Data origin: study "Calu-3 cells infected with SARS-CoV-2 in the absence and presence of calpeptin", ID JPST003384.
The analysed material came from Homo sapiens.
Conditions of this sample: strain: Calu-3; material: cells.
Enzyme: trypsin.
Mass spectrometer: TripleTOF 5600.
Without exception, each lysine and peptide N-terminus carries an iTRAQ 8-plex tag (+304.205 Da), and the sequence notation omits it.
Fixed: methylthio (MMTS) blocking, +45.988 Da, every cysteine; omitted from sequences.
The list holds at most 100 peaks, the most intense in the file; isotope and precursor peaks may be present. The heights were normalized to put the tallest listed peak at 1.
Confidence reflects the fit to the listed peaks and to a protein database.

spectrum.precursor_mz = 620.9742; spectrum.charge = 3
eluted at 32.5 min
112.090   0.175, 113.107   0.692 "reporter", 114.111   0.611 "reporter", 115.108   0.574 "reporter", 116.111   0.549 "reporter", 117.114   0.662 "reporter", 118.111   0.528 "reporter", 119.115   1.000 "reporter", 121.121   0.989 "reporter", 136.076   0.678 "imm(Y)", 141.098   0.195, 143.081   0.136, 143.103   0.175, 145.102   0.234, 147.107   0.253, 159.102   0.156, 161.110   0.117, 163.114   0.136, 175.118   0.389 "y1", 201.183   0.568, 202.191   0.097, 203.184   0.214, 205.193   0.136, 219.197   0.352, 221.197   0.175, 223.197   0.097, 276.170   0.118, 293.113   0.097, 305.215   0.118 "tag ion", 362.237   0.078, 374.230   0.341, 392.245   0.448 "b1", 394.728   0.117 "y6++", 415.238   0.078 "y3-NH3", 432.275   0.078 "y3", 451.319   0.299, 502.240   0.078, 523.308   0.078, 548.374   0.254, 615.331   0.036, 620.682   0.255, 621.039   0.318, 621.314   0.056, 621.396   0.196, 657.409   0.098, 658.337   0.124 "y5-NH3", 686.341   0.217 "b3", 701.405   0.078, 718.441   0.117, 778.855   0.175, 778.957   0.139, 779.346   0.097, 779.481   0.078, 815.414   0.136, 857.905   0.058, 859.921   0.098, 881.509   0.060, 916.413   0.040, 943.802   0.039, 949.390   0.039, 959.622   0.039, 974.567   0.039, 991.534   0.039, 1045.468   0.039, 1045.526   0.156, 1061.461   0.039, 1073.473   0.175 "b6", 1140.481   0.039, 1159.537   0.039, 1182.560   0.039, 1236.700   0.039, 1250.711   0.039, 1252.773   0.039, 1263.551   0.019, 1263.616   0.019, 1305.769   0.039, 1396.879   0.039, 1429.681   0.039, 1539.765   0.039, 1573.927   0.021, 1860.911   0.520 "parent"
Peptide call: SMYEEEINETRR (90%)
Molecular formula: C70[13C]7H125N22[15N]O28S
Calculated monoisotopic mass: 1859.8990 Da
Precursor mass error: +0.9 ppm
Explained intensity: 53%
Bond coverage: 5 of 11
Organism: Homo sapiens
Precursor neutral mass: 1859.901 Da
Order taken from the database: M2-Y3, I7-E9, T10-R11